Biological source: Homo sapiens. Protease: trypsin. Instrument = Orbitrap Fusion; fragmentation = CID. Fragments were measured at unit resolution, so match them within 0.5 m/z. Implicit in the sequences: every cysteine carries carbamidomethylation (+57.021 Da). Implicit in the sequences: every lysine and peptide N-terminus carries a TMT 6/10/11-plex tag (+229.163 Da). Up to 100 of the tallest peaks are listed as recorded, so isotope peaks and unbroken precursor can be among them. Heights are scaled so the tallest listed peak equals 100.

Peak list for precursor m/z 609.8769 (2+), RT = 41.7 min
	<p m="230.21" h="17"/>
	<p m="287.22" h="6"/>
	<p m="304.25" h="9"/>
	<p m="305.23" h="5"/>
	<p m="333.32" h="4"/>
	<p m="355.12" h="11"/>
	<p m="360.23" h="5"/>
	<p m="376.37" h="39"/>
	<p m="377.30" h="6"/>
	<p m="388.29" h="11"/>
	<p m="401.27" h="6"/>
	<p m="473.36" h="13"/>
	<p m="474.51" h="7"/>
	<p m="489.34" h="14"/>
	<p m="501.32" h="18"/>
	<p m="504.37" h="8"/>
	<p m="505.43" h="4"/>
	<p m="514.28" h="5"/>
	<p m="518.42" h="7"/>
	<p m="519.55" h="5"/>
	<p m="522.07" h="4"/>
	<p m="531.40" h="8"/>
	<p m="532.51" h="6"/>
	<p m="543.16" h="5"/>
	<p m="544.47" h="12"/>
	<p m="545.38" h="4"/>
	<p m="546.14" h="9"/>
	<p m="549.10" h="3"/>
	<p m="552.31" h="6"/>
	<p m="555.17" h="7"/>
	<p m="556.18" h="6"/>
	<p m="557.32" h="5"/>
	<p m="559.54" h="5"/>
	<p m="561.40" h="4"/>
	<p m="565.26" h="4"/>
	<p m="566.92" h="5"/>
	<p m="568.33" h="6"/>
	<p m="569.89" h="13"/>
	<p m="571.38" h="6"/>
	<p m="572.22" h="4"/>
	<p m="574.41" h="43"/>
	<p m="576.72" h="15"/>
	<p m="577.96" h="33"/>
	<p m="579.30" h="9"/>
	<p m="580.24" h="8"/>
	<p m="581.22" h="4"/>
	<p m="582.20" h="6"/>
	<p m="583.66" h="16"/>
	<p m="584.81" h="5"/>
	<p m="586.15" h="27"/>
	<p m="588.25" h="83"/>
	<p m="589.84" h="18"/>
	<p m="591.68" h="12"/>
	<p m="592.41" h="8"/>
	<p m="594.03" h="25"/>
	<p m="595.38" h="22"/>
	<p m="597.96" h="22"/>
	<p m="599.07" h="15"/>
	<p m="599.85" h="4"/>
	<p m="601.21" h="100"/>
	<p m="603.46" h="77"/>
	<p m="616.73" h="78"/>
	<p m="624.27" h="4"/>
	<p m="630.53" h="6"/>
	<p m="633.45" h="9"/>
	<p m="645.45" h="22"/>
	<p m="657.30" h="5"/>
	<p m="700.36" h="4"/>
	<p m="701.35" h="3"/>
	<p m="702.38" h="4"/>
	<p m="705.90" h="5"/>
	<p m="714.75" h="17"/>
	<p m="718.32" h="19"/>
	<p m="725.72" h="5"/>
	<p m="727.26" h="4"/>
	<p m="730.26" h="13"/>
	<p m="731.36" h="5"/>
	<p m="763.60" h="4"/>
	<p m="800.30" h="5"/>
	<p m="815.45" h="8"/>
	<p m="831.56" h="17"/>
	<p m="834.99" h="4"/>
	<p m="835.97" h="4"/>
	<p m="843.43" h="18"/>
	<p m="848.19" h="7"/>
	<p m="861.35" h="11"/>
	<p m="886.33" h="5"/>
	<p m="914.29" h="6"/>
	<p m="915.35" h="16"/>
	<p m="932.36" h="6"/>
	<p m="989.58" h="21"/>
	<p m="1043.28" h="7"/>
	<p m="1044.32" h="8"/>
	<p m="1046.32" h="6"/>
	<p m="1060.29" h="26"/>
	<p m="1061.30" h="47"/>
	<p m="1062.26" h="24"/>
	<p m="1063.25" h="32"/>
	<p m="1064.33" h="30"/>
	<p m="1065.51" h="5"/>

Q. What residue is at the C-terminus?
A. Lysine, symbol K.

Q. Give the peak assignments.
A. 376.37 [y_1+ +K] | 489.34 [y_2+ +L] | 603.46 [y_3+ +N] | 718.32 [y_4+ +D] | 831.56 [y_5+ +L] | 287.22 [b_1+ +G] | 388.29 [b_2+ +T] | 501.32 [b_3+ +L] | 730.26 [b_5+ +DN] | 843.43 [b_6+ +L] | 700.36 [y_4-H2O+] | 473.36 [a_3+] | 601.21 [p-H2O++] | 377.30 [y_1+ isotope] | 731.36 [b_5+ isotope]

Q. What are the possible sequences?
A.
#1 GTLDNLK | firm, 99%

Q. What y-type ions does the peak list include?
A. y1, y2, y3, y4 and y5.

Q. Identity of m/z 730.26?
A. m/z 730.26 = b_5+; the first 5 residues (GTLDN), charge 1+.

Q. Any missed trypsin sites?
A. Count: 0.

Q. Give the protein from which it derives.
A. Protein ecdysoneless homolog (ECD, O95905), residues 537 to 543.